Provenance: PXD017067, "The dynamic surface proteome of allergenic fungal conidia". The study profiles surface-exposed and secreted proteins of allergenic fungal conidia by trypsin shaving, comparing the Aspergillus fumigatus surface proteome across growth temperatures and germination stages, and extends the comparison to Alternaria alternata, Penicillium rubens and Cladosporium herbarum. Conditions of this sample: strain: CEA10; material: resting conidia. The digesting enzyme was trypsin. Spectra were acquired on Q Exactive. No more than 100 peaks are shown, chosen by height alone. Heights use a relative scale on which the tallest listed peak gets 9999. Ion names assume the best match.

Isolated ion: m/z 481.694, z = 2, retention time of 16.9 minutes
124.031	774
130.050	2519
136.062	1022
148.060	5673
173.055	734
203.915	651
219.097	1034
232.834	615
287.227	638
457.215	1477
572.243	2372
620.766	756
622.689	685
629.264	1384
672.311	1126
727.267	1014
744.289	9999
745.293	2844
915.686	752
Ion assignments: 148.060 is y1+, 219.097 is y2+, 457.215 is b5+, 572.243 is b6+, 629.264 is b7+, 744.289 is b8+, 130.050 is y1-H2O+, 727.267 is b8-NH3+, 173.055 is int(DG), 745.293 is b8+ M+1
Leading candidate: RDGAGDGDAE, almost certain
Modifications: none
Molecular formula: C35H55N13O19
Calculated monoisotopic mass: 961.3737 Da
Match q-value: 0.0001
Residues whose order the peaks leave open: R1-G5